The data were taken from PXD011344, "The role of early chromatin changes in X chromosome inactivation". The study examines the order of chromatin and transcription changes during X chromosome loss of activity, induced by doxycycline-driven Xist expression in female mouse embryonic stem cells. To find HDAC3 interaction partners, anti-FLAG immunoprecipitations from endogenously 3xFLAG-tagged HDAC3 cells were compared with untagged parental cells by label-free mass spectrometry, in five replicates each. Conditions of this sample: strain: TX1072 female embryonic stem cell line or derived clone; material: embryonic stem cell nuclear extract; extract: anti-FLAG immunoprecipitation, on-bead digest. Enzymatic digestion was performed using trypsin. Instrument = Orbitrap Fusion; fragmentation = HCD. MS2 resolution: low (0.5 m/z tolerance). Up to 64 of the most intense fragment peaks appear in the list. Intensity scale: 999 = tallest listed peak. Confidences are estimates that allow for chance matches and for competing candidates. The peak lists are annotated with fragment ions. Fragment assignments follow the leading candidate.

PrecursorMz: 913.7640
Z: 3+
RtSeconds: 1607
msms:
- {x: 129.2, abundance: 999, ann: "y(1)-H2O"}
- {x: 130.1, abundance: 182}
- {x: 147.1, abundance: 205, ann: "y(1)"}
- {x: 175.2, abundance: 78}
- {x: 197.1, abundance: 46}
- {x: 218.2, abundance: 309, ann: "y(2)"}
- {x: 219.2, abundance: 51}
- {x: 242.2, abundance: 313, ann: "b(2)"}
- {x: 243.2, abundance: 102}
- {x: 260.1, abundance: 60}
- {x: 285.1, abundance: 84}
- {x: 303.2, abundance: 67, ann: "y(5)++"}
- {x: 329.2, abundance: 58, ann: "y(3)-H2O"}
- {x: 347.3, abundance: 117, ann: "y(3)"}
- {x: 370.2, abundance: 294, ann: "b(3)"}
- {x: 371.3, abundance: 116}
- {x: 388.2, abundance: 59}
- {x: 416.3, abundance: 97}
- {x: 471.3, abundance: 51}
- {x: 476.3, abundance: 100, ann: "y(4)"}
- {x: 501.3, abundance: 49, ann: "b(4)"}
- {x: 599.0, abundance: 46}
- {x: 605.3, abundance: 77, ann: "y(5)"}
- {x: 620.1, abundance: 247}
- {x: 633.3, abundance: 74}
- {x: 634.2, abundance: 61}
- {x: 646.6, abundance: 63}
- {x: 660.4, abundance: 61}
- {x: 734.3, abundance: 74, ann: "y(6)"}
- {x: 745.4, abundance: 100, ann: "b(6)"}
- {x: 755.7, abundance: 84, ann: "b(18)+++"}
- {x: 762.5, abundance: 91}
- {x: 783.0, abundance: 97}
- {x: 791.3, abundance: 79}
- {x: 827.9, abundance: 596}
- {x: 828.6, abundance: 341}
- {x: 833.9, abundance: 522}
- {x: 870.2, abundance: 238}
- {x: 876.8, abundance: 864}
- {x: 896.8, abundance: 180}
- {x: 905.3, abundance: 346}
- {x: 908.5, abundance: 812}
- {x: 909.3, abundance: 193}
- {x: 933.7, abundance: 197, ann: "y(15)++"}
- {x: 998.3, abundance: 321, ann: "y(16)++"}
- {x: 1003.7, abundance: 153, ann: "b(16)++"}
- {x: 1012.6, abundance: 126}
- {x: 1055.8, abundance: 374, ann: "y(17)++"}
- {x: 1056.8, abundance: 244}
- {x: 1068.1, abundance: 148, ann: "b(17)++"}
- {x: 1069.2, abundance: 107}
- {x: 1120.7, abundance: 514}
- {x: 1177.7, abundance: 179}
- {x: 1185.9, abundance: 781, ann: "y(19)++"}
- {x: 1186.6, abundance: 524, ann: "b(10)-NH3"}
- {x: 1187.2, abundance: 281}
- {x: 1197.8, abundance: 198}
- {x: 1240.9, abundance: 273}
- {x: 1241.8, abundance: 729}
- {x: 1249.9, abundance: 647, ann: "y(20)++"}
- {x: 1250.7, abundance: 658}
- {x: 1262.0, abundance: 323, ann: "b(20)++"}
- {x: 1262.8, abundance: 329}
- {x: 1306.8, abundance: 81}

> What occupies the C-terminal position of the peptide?
Lysine [K].

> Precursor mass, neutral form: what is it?
2738.270 Da = 3 × (m/z − 1.00728).

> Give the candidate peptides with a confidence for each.
LKQMEDEKNSFREQLEEEEEAK
Assignment confidence: 99%
Alternative assignments: none